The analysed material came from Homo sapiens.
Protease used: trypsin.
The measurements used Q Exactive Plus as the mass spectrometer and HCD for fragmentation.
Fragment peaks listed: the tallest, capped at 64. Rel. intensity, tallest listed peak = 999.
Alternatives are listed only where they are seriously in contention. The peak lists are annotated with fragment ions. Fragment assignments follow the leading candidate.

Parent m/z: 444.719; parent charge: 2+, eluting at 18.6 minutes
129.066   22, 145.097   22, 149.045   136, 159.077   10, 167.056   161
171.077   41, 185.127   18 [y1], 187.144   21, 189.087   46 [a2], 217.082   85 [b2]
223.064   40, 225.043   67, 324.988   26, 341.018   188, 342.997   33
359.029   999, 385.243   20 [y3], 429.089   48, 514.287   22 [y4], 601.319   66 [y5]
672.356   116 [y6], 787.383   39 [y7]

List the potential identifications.
TDASESIR(+10.01)
Probability correct: 0.99

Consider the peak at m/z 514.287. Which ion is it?
m/z 514.287 represents y4, namely the last 4 residues (ESIR), charge 1+.

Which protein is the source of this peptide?
Nucleoside diphosphate kinase homolog 7 (NME7, Q9Y5B8), residues 186 to 193.